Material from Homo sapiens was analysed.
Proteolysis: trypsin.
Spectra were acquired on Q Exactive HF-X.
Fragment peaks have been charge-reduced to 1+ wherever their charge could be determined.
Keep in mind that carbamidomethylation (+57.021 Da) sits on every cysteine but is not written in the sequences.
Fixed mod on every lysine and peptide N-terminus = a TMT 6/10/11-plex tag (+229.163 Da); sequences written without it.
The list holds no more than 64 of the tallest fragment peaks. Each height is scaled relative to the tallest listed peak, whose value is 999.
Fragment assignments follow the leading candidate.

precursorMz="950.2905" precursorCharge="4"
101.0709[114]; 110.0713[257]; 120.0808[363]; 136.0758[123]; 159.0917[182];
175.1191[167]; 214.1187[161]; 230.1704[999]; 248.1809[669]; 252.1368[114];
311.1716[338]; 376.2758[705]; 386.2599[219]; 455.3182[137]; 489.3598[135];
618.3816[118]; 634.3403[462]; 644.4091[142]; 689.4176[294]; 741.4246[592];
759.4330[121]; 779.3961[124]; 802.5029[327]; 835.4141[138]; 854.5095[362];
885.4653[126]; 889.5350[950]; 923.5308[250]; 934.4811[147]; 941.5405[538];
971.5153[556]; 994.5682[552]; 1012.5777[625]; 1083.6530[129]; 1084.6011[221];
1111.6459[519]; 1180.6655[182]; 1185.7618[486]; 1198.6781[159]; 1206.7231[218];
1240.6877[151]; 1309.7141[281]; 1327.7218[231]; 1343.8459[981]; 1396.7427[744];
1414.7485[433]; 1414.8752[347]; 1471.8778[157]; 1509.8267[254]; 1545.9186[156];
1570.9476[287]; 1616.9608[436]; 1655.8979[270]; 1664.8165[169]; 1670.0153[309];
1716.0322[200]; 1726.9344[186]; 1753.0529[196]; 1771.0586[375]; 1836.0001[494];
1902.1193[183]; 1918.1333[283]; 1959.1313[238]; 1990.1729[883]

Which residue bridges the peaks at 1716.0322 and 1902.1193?
A gap of 186.0871 fits tryptophan (W), residue mass 186.0793.

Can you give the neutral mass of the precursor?
The calculation (m/z − 1.00728) × 4 returns 3797.133 Da.

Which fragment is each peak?
230.1704 is cleaved tag, 1343.8459 is y(8), 889.5350 is y(6), 1396.7427 is b(11)-H2O, 376.2758 is y(1), 1012.5777 is b(7), 741.4246 is b(4), 994.5682 is b(7)-H2O, 941.5405 is b(6), 1111.6459 is b(8), 1616.9608 is y(11), 1414.7485 is b(11), 120.0808 is immonium F, 854.5095 is b(5), 1414.8752 is y(9), 1309.7141 is b(10)-H2O, 1655.8979 is b(13), 110.0713 is immonium H, 1509.8267 is b(12)-H2O, 923.5308 is b(6)-H2O, 1959.1313 is y(14), 1327.7218 is b(10), 1716.0322 is y(12), 1726.9344 is b(14), 1902.1193 is y(13), 1180.6655 is b(9)-H2O, 159.0917 is immonium W, 1198.6781 is b(9), 1545.9186 is y(10), 455.3182 is internal-PK, 1083.6530 is a(8), 136.0758 is immonium Y, 101.0709 is immonium Q, 252.1368 is internal-PGP

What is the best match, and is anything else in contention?
1. LFNHLSAVSESIQALGWVAMAPKPGPYVK	99%

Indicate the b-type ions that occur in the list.
b4, b5, b6, b7, b8, b9, b10, b11, b13 and b14.

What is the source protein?
Adenylyl cyclase-associated protein 1 (CAP1, Q01518), residues 127 to 155.